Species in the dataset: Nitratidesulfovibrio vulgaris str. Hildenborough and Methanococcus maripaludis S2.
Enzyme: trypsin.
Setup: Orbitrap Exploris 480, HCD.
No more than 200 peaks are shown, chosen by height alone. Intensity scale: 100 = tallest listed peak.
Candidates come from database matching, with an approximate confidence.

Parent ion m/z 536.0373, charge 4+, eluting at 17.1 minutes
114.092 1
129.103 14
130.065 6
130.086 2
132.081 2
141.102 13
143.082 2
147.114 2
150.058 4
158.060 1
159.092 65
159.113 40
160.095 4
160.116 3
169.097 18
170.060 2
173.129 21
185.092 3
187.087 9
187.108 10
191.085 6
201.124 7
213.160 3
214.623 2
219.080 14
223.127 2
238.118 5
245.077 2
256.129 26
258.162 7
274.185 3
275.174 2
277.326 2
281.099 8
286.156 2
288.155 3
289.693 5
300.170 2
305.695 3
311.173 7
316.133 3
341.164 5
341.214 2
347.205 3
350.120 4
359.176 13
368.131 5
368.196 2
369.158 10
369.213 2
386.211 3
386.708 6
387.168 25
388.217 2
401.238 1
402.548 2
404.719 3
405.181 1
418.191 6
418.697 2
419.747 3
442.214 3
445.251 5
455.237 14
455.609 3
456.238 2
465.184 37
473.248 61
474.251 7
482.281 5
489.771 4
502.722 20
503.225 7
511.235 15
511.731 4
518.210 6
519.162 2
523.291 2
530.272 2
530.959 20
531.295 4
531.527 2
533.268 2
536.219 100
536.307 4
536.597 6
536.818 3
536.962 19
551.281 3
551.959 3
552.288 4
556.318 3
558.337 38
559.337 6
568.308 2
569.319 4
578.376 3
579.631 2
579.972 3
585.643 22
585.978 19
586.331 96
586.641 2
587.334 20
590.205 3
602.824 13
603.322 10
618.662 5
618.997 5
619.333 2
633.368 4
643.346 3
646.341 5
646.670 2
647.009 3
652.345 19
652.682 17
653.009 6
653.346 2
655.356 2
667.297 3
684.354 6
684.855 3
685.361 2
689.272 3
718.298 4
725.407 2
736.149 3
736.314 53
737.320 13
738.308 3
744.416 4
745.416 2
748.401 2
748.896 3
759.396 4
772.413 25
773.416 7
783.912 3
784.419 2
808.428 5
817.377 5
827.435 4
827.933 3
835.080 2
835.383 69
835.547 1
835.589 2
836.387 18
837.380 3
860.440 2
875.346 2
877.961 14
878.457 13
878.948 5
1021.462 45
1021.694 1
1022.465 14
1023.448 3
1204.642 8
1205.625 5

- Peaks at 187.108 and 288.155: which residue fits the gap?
  For a gap of 101.047, the match is threonine (T), with residue mass 101.048.

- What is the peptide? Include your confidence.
  1. SVTVTSAKYPEGIDDKKFR (99%)

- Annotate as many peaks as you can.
  578.376 = y4; 289.693 = y4^2; 347.205 = y5^2; 808.428 = y6; 404.719 = y6^2; 489.771 = y8^2; 1204.642 = y10; 602.824 = y10^2; 684.354 = y11^2; 748.401 = y12^2; 783.912 = y13^2; 827.435 = y14^2; 551.959 = y14^3; 877.961 = y15^2; 585.643 = y15^3; 618.662 = y16^3; 652.345 = y17^3; 187.108 = b2; 288.155 = b3; 646.341 = b7; 169.097 = b2-H2O; 369.213 = b4-H2O; 159.113 = a2; 531.527 = precursor-H2O^4; 160.116 = a2 iso1; 585.978 = y15^3 iso1; 603.322 = y10^2 iso1; 618.997 = y16^3 iso1; 619.333 = y16^3 iso2; 652.682 = y17^3 iso1; 684.855 = y11^2 iso1; 685.361 = y11^2 iso2; 748.896 = y12^2 iso1; 784.419 = y13^2 iso1; 827.933 = y14^2 iso1; 878.457 = y15^2 iso1

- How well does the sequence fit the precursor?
  Error in ppm: +1.7 (calculated m/z 536.0364).